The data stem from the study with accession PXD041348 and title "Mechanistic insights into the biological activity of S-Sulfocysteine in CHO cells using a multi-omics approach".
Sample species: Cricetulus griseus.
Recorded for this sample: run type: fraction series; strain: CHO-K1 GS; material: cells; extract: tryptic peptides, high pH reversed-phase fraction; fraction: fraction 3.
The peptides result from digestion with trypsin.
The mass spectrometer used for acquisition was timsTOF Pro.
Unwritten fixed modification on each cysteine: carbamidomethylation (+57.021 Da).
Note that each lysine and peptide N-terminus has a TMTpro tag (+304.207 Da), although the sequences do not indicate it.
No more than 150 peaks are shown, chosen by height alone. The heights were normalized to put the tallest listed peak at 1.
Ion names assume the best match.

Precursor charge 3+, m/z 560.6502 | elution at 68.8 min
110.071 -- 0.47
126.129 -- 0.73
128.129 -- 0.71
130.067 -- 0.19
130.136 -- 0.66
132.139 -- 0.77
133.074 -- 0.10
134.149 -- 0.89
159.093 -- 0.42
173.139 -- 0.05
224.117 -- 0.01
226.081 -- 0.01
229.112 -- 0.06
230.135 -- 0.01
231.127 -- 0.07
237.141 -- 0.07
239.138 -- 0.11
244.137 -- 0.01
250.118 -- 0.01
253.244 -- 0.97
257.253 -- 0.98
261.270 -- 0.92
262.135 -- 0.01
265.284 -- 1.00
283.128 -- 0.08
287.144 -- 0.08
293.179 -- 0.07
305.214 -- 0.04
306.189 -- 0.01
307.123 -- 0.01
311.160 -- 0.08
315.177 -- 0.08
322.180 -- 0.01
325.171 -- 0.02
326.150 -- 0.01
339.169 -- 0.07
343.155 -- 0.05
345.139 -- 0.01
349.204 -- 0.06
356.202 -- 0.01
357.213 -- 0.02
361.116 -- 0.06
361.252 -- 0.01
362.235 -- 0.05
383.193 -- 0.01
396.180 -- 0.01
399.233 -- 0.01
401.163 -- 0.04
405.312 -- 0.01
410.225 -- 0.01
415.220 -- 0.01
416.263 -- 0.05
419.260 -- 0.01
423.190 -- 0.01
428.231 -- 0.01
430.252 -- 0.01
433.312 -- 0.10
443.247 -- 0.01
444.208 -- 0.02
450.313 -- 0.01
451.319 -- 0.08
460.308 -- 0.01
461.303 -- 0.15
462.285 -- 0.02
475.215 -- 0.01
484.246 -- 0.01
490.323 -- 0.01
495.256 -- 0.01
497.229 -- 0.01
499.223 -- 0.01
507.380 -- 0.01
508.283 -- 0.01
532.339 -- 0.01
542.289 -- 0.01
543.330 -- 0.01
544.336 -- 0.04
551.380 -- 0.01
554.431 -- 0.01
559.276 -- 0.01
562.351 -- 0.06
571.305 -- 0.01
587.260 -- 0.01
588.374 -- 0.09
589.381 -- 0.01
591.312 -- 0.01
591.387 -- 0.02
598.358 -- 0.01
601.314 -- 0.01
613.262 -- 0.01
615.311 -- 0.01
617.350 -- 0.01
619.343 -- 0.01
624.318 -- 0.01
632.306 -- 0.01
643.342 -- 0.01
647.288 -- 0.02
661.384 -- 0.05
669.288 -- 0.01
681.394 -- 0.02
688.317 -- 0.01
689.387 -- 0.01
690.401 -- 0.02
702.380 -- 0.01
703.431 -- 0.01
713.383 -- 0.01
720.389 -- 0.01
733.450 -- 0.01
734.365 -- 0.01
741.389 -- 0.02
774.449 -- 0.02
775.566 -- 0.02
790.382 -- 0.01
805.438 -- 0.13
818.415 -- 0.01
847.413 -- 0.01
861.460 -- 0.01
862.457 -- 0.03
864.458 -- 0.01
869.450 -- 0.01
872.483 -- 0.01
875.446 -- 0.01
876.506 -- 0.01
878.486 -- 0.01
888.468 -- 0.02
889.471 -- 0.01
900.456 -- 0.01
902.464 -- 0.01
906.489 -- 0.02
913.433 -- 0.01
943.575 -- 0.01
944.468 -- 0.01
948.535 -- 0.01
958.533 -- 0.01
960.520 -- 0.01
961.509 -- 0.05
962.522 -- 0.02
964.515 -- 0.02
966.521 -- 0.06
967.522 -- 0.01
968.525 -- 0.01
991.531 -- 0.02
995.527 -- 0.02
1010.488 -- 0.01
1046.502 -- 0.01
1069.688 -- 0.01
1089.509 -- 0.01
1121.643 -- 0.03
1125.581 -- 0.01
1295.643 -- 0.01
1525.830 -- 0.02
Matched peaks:
451.319	y1 +K
588.374	y2 +H
774.449	y3 +W
362.235	b1 +G
461.303	b2 +V
562.351	b3 +T
690.401	b4 +Q
805.438	b5 +D
906.489	b6 +T
615.311	b8^2 +WH
601.314	y7-H2O^2
544.336	b3-H2O
888.468	b6-H2O
433.312	a2
878.486	a6
345.139	internal-TQD
444.208	internal-VTQD
110.071	imm. H
159.093	imm. W
305.214	intact tag
126.129	reporter ion
128.129	reporter ion
130.136	reporter ion
132.139	reporter ion
134.149	reporter ion
589.381	y2 iso1
889.471	b6-H2O iso1
Proposed sequence: GVTQDTWHK
Reliability: 95%
Modifications: only the fixed ones | Formula: C63[13C]14H120N16[15N]4O21 | Calculated mass: 1678.9288 Da | Error: -0.0 ppm | Cleavages seen: 8 of 8 | Observed mass: 1678.929 Da | Termini: one end was not made by the enzyme | Stretches of unproven order: none